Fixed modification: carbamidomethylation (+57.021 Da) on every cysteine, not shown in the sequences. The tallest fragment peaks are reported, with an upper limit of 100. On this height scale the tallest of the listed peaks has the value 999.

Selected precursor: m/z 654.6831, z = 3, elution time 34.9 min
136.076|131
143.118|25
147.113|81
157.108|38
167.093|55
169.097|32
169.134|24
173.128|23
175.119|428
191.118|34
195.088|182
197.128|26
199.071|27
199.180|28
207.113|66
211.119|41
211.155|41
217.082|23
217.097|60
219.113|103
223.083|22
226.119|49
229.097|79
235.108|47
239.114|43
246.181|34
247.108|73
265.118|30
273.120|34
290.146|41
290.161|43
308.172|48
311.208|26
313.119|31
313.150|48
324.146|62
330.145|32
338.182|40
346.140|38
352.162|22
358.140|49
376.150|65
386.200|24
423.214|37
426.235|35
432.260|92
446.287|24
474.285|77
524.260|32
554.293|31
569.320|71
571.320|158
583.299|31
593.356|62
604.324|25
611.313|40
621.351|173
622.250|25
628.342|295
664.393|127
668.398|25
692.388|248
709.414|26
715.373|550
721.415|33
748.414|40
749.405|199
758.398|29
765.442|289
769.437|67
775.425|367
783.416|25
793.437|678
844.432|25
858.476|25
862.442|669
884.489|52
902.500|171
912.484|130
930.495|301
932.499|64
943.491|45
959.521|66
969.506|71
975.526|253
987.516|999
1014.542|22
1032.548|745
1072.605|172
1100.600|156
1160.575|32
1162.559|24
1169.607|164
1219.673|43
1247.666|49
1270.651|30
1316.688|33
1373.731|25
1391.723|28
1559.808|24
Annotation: 175.12 -> y_1, 290.15 -> y_2, 571.32 -> y_5, 628.34 -> y_6, 715.37 -> y_7, 862.44 -> y_8, 975.53 -> y_9, 1032.55 -> y_10, 1169.61 -> y_11, 1270.65 -> y_12, 474.29 -> b_4, 621.35 -> b_5, 692.39 -> b_6, 793.44 -> b_7, 930.50 -> b_8, 987.52 -> b_9, 1100.60 -> b_10, 1247.67 -> b_11, 1391.72 -> b_13, 1559.81 -> b_15, 157.11 -> y_1-H2O, 273.12 -> y_2-NH3, 386.20 -> y_3-NH3, 554.29 -> y_5-NH3, 611.31 -> y_6-NH3, 844.43 -> y_8-H2O, 423.21 -> y_8-NH3++, 1014.54 -> y_10-H2O, 604.32 -> b_5-NH3, 338.18 -> b_6-NH3++, 775.43 -> b_7-H2O, 912.48 -> b_8-H2O, 969.51 -> b_9-H2O, 1316.69 -> b_12-H2O, 446.29 -> a_4, 593.36 -> a_5, 664.39 -> a_6, 765.44 -> a_7, 902.50 -> a_8, 959.52 -> a_9, 1072.61 -> a_10, 1219.67 -> a_11, 167.09 -> int HG-CO, 169.10 -> int PA, 191.12 -> int FA-CO, 195.09 -> int HG, 207.11 -> int FS-CO, 211.12 -> int TH-CO, 217.10 -> int FS-H2O, 219.11 -> int FA, 226.12 -> int GPA, 235.11 -> int FS, 239.11 -> int TH, 308.17 -> int HGL, 313.15 -> int SGPA
Peptide: RVFAFATHGLFSGPAIDR (99%)
Modified residues: none; Theoretical neutral mass: 1961.0272 Da; Error: +0.2 ppm; Share of listed intensity explained: 81%; Bonds covered: 13 of 17; Protein match: ribose-phosphate diphosphokinase (PF3D7_1325100, Q8IE67); Protein positions: 363-380; Protein's organism: Plasmodium falciparum

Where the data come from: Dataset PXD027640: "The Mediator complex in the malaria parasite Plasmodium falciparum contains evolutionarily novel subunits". The sample material stems from Plasmodium falciparum 3D7. Sample details: strain: 3D7; genotype: PfMed31 HA-tagged; treatment: bait: PfMed31-HA. Protease for the digest: trypsin. Instrument = Q Exactive.